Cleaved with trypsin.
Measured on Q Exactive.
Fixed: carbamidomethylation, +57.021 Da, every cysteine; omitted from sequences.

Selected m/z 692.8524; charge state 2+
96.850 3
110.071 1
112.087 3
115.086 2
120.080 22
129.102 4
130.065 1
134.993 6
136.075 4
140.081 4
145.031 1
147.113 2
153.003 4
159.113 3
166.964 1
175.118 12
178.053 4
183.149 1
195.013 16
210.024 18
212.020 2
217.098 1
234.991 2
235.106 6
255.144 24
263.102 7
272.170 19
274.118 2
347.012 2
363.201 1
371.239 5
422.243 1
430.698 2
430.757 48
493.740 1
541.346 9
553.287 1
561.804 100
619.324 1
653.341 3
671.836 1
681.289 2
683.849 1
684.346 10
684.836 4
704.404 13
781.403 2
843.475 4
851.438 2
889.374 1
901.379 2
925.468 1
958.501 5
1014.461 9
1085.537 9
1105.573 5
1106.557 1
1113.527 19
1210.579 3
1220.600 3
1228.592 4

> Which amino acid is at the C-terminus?
Arginine, R.

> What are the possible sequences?
FDFDRYGLVPR
Reliability: very high

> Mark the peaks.
y1 (175.12) | y2 (272.17) | y3 (371.24) | y5 (541.35) | y6 (704.40) | y7++ (430.76) | y9++ (561.80) | y10++ (619.32) | b2 (263.10) | b5 (681.29) | b7 (901.38) | b8 (1014.46) | b9 (1113.53) | b10 (1210.58) | y2-NH3 (255.14) | y7-NH3 (843.48) | y7-NH3++ (422.24) | y8-NH3 (958.50) | y9-NH3 (1105.57) | y9-NH3++ (553.29) | y10-NH3 (1220.60) | a2 (235.11) | a9 (1085.54) | p-H2O++ (683.85) | p-NH3++ (684.35) | Imm-R-NH3 (112.09) | Imm-F (120.08) | Imm-Y (136.08)